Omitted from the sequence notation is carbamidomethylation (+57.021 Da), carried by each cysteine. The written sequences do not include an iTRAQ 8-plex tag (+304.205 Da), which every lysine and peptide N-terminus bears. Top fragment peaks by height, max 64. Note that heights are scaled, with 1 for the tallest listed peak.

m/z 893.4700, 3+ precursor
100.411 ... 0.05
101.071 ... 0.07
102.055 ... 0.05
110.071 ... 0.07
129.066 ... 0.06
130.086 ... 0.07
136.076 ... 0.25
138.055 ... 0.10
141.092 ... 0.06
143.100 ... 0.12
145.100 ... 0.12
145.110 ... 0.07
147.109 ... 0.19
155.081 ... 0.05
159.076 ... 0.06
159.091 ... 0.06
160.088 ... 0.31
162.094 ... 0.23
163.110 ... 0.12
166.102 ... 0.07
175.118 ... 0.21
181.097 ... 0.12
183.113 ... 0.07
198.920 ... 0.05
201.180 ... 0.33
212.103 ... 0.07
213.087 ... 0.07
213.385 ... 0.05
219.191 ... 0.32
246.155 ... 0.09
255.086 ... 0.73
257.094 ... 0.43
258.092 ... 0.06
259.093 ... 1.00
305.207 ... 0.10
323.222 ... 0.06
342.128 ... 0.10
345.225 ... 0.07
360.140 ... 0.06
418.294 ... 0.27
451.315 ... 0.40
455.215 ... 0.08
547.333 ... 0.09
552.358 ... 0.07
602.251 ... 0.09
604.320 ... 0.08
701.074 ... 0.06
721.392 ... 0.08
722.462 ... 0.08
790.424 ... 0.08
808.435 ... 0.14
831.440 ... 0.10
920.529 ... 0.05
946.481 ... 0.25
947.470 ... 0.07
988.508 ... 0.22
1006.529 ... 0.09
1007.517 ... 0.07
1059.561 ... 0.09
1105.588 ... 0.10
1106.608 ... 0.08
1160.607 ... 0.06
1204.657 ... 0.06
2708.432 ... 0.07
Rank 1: IESSSPTVVEGQTLDLNCVVAR
Confidence: 0.99
Modified residues: only the fixed ones; Monoisotopic mass: 2677.3899 Da; Matched intensity: 25%; Cleavages seen: 15 of 21; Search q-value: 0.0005; Protein: Basement membrane-specific heparan sulfate proteoglycan core protein (HSPG2, P98160); Species: Homo sapiens; Order taken from the database: P6-T7, E10-Q12, L16-N17, C18-V19
What each peak is: y1 = 175.118 | y2 = 246.155 | y3 = 345.225 | y5 = 604.320 | y7 = 831.440 | y8 = 946.481 | y9 = 1059.561 | y10 = 1160.607 | b1 = 418.294 | b2 = 547.333 | b4 = 721.392 | b5 = 808.435 | b7 = 1006.529 | b8 = 1105.588 | b9 = 1204.657 | b5-H2O = 790.424 | b7-H2O = 988.508 | Q immonium = 101.071 | E immonium = 102.055

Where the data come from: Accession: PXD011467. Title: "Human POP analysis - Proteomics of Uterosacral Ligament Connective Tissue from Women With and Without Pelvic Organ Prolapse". Sample source (organism): Homo sapiens. Conditions of this sample: material: uterosacral ligament connective tissue. The protease used was trypsin. For these measurements the instrument was Q Exactive.